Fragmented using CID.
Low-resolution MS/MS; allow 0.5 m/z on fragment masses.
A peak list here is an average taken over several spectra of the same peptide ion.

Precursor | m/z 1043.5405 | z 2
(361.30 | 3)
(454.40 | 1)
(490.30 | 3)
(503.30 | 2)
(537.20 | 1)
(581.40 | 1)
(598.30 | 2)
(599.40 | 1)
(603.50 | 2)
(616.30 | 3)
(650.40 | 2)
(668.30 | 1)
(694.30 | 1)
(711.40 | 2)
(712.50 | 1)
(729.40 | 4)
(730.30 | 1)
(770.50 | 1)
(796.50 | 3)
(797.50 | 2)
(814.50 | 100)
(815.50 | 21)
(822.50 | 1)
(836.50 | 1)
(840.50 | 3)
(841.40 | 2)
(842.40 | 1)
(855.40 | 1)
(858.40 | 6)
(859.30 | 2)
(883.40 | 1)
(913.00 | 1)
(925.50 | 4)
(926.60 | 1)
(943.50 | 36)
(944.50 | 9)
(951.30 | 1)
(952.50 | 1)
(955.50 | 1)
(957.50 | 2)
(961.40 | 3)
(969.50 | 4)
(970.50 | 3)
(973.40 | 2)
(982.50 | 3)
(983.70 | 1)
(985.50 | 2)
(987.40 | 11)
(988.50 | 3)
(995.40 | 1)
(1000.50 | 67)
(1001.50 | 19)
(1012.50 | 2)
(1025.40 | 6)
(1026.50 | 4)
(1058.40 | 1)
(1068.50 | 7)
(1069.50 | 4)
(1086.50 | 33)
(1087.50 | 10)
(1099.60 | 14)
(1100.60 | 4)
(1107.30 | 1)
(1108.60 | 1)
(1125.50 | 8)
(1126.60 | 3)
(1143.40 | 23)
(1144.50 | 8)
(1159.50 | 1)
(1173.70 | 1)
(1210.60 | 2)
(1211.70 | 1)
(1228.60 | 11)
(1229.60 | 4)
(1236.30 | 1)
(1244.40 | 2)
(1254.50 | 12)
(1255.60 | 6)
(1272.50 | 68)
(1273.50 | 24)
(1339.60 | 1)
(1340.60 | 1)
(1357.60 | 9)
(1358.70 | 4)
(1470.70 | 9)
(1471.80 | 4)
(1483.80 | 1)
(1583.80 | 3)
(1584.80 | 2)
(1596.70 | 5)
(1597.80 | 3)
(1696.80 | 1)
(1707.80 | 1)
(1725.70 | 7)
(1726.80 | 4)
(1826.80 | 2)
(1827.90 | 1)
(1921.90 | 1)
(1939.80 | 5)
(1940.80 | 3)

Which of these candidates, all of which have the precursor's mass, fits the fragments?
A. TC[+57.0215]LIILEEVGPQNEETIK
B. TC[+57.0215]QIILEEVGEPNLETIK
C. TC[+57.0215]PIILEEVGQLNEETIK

B: TC[+57.0215]QIILEEVGEPNLETIK.

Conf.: almost certain
Matched peaks: 361.30 y3, 490.30 y4, 814.50 y7, 943.50 y8, 1000.50 y9, 1099.60 y10, 1228.60 y11, 1357.60 y12, 1470.70 y13, 1583.80 y14, 616.30 b5, 729.40 b6, 858.40 b7, 987.40 b8, 1086.50 b9, 1143.40 b10, 1272.50 b11, 1596.70 b14, 1725.70 b15, 1826.80 b16, 1939.80 b17, 796.50 y7-H2O, 925.50 y8-H2O, 982.50 y9-H2O, 711.40 b6-H2O, 969.50 b8-H2O, 1068.50 b9-H2O, 1125.50 b10-H2O, 1254.50 b11-H2O, 712.50 b6-H2O 13C, 730.30 b6 13C, 815.50 y7 13C, 859.30 b7 13C, 926.60 y8-H2O 13C, 944.50 y8 13C, 988.50 b8 13C, 1001.50 y9 13C, 1087.50 b9 13C, 1100.60 y10 13C, 1144.50 b10 13C, 1229.60 y11 13C, 1273.50 b11 13C, 1358.70 y12 13C, 1471.80 y13 13C, 1584.80 y14 13C, 1597.80 b14 13C, 1726.80 b15 13C, 1827.90 b16 13C, 1940.80 b17 13C